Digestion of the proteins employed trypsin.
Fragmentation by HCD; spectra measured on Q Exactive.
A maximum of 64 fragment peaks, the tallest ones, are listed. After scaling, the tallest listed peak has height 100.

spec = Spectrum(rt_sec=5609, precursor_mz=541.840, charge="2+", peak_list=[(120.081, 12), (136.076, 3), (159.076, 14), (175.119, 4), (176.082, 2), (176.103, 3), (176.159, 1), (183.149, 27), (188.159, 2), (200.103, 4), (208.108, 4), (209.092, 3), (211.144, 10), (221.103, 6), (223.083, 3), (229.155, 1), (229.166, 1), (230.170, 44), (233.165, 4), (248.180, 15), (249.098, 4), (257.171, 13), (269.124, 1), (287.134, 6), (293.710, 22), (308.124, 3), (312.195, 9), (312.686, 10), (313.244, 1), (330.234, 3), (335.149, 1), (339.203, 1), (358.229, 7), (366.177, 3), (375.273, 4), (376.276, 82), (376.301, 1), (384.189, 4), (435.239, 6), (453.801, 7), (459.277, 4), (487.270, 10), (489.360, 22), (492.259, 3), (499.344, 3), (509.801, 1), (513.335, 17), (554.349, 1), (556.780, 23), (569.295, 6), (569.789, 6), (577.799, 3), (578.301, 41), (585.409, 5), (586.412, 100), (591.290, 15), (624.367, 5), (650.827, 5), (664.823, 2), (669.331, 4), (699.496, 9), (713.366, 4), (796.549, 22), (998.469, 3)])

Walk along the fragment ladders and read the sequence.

From precursor m/z 541.840 and charge 2+, the neutral mass comes to 1081.665 Da.

We read the y series from the C-terminus, starting from water plus a proton (19.018):
y1 376.276: +357.258 = K(+229.16)
y2 489.360: +113.084 = L/I
y3 586.412: +97.052 = P
y4 699.496: +113.084 = L/I
y5 796.549: +97.053 = P
Subtract the last y ion from the whole peptide (MH+): 286.12 = an open gap

b ladder (N-terminus first), start = proton (1.007):
b2 159.076: +158.069 = a gap that could be A + S, or G + T
b3 287.134: +128.058 = Q
b4 384.189: +97.055 = P

Reading, N- to C-terminus: <gap 158.069>QPLPLK[TMT6plex] (unresolved stretches are given as masses). L = Leu or Ile.

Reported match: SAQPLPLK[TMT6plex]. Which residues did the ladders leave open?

158.069: SA, 158.069 by calculation
The peptide's calculated mass is 1081.670 Da.

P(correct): 99%
Fragment ions:
586.412 y3
376.276 y1
230.170 tag ion
796.549 y5
489.360 y2
159.076 b2
699.496 y4
287.134 b3
384.189 b4
366.177 b4-H2O
339.203 int(QPL)
269.124 b3-H2O